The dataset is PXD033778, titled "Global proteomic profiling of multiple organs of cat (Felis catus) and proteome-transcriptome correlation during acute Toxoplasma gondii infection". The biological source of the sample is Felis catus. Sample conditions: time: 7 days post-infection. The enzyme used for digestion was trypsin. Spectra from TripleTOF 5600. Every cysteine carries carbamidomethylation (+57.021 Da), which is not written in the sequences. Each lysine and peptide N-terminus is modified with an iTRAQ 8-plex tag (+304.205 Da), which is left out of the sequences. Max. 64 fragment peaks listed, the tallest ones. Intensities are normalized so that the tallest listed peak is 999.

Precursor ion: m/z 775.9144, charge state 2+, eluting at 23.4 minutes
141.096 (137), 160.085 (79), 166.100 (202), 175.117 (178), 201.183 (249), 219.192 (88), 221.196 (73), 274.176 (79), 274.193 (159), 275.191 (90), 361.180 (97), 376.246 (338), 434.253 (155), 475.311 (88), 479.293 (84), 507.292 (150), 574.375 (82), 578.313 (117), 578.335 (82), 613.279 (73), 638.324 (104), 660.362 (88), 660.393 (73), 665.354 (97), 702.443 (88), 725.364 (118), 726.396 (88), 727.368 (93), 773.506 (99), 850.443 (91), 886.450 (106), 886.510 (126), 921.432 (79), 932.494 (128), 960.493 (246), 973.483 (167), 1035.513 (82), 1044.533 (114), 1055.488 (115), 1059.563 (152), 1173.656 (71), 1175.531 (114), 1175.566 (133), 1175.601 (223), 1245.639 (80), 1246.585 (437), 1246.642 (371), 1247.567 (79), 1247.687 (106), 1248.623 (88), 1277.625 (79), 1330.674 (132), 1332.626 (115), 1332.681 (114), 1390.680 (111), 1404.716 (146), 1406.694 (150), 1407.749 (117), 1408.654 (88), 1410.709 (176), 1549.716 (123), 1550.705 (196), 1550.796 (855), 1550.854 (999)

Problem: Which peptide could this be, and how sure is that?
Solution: AMASPESGLEVR
Confidence: confident

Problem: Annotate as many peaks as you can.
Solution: 175.12 is y1+, 660.36 is y6+, 886.45 is y8+, 973.48 is y9+, 1044.53 is y10+, 1175.57 is y11+, 376.25 is b1+, 507.29 is b2+, 578.34 is b3+, 665.35 is b4+, 1035.51 is b8+, 1277.63 is b10+, 960.49 is b7-H2O+, 479.29 is a2+, 1550.80 is p+

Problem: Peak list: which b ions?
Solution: b1, b2, b3, b4, b8 and b10.

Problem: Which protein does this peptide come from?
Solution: Dishevelled segment polarity protein 3 (DVL3, A0ABI7ZFR5), residues 418 to 429.